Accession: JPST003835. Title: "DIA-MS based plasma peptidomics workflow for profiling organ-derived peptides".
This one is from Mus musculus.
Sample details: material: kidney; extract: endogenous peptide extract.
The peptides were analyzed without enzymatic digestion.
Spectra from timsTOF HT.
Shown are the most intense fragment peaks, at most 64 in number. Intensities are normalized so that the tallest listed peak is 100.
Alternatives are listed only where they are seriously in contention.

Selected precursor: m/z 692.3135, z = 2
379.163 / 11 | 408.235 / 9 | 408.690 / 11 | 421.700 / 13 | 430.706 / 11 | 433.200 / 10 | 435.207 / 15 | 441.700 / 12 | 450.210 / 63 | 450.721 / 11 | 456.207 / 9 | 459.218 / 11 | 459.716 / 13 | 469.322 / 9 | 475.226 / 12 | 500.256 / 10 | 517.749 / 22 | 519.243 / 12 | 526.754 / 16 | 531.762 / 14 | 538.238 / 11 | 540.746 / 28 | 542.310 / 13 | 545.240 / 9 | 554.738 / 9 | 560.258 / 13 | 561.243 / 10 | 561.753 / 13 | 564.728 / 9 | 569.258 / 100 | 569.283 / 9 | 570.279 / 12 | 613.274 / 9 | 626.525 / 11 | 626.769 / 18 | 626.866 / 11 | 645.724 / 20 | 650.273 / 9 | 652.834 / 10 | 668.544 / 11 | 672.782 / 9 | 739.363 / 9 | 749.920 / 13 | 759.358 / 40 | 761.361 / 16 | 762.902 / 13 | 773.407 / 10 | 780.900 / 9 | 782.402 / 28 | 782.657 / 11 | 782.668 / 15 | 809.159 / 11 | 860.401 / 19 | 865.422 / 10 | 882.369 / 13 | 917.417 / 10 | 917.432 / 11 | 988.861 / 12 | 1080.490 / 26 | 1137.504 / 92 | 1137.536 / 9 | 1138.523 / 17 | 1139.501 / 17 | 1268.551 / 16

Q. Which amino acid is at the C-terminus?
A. Proline, i.e. P.

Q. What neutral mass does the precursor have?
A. Neutral mass: 1382.612 Da; formula: (m/z − 1.00728) × 2.

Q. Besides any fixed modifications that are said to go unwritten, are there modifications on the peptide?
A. No reportable modification.

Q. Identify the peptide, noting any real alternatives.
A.
1. RGASQAGMTGYGMP [firm]

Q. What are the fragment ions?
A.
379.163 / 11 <int. TGYG> | 408.235 / 9 <?> | 408.690 / 11 <?> | 421.700 / 13 <b9-18(2+)> | 430.706 / 11 <b9(2+)> | 433.200 / 10 <?> | 435.207 / 15 <?> | 441.700 / 12 <?> | 450.210 / 63 <b10-18(2+)> | 450.721 / 11 <?> | 456.207 / 9 <?> | 459.218 / 11 <b10(2+)> | 459.716 / 13 <b10(2+) M+1> | 469.322 / 9 <?> | 475.226 / 12 <?> | 500.256 / 10 <b5> | 517.749 / 22 <?> | 519.243 / 12 <?> | 526.754 / 16 <?> | 531.762 / 14 <?> | 538.238 / 11 <?> | 540.746 / 28 <b11(2+)> | 542.310 / 13 <?> | 545.240 / 9 <?> | 554.738 / 9 <?> | 560.258 / 13 <b12-18(2+)> | 561.243 / 10 <?> | 561.753 / 13 <?> | 564.728 / 9 <?> | 569.258 / 100 <b12(2+)> | 569.283 / 9 <?> | 570.279 / 12 <?> | 613.274 / 9 <?> | 626.525 / 11 <?> | 626.769 / 18 <?> | 626.866 / 11 <?> | 645.724 / 20 <?> | 650.273 / 9 <?> | 652.834 / 10 <?> | 668.544 / 11 <?> | 672.782 / 9 <?> | 739.363 / 9 <?> | 749.920 / 13 <?> | 759.358 / 40 <b8> | 761.361 / 16 <?> | 762.902 / 13 <?> | 773.407 / 10 <?> | 780.900 / 9 <?> | 782.402 / 28 <?> | 782.657 / 11 <?> | 782.668 / 15 <?> | 809.159 / 11 <?> | 860.401 / 19 <b9> | 865.422 / 10 <?> | 882.369 / 13 <?> | 917.417 / 10 <?> | 917.432 / 11 <b10> | 988.861 / 12 <?> | 1080.490 / 26 <b11> | 1137.504 / 92 <b12> | 1137.536 / 9 <?> | 1138.523 / 17 <?> | 1139.501 / 17 <?> | 1268.551 / 16 <b13>

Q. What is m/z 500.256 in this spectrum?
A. The signal at m/z 500.256 corresponds to b5, namely the first 5 residues (RGASQ), charge 1+.